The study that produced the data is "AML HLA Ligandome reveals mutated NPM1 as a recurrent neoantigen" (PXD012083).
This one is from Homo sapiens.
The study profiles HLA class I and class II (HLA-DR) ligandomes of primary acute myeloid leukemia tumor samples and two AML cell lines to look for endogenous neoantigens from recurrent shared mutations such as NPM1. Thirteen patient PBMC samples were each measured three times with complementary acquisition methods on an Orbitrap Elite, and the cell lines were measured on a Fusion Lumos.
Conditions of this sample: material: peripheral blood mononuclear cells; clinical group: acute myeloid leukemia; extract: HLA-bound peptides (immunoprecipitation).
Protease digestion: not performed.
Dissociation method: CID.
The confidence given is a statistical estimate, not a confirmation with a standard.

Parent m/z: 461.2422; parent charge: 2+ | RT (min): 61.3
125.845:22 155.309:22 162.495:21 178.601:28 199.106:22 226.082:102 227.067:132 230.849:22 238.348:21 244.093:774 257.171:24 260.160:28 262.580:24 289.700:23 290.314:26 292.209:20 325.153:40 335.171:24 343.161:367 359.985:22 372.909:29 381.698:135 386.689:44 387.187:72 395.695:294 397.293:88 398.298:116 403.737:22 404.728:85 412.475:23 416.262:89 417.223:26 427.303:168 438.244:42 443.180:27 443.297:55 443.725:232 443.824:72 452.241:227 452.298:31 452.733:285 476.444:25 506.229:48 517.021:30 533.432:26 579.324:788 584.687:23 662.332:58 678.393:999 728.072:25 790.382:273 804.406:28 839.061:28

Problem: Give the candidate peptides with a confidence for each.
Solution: DQVYRGAL (95%) or NEVYRQI (5%)

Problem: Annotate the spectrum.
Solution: b2-H2O = 226.082; b2-NH3 = 227.067; b2 = 244.093; y3 = 260.160; b3-H2O = 325.153; b3 = 343.161; b7-H2O^2+ = 386.689; b7-NH3^2+ = 387.187; b7^2+ = 395.695; y4 = 416.262; p-H2O^2+ = 452.241; p-NH3^2+ = 452.733; b4 = 506.229; y5 = 579.324; b5 = 662.332; y6 = 678.393; b7 = 790.382

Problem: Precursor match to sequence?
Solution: Expected m/z 461.2431; deviation -1.9 ppm.